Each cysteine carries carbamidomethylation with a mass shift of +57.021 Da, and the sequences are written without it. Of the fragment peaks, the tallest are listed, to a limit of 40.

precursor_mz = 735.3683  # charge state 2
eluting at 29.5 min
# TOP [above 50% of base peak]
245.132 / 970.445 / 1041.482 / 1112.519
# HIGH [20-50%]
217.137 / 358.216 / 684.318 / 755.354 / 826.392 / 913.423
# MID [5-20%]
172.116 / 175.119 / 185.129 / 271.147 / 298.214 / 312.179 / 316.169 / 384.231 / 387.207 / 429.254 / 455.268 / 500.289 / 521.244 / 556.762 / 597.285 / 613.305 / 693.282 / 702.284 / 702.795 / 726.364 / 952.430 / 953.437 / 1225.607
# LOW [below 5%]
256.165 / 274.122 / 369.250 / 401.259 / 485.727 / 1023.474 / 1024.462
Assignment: MLLAAGSAASGNNHR
Reliability: very high
PTMs: none | Elemental formula: C59H100N22O20S | Mass error: +1.1 ppm | Bonds covered: 11 of 14 | Protein match: Transcription initiation factor TFIID subunit 1 (TAF1, P21675) | Residues: 1153-1167 | Species: Homo sapiens | Order not shown by the fragments: M1-L2, G11-N13
Peak assignments:
175.119  y1 +R
312.179  y2 +H
597.285  y5 +GNN
684.318  y6 +S
755.354  y7 +A
826.392  y8 +A
913.423  y9 +S
970.445  y10 +G
485.727  y10²⁺
1041.482  y11 +A
521.244  y11²⁺
1112.519  y12 +A
556.762  y12²⁺
1225.607  y13 +L
613.305  y13²⁺
245.132  b2 +ML
358.216  b3 +L
429.254  b4 +A
500.289  b5 +A
952.430  y10-H2O
1023.474  y11-H2O
1024.462  y11-NH3
217.137  a2
401.259  a4
726.364  precursor-H2O²⁺
185.129  internal-LA
256.165  internal-LAA
298.214  internal-LLA
369.250  internal-LLAA
953.437  y10-H2O isotope

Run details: Species sampled: Homo sapiens. The sample was digested using trypsin. Fragmentation was carried out by HCD.